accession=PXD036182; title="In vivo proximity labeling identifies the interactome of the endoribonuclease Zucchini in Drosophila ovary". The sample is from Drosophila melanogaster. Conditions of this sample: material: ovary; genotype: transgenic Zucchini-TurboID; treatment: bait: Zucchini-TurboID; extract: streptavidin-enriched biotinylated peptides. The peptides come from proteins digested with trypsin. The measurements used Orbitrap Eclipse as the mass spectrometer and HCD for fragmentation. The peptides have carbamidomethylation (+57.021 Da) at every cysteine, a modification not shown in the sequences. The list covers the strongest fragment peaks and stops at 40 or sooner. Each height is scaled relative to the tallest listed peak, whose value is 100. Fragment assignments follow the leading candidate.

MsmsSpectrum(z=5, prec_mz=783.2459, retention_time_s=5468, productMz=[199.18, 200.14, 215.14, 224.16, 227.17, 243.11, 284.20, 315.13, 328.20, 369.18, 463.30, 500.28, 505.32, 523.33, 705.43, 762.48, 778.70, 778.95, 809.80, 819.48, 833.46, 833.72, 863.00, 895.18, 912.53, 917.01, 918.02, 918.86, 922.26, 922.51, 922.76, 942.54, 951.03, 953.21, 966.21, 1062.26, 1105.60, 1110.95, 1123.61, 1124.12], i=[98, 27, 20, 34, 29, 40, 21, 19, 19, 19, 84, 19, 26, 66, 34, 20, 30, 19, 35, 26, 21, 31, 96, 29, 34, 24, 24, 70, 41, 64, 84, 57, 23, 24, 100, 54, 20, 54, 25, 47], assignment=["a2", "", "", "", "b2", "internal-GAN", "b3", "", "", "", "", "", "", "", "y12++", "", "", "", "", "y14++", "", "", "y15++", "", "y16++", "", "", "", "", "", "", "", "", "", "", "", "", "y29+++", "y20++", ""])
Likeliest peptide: LLGANIFNNVNIRKVGFSMVSDLSVLQRSLPLQLR
Confidence: low, 60%
Other candidates: nothing close
Neutral mass: 3911.193 Da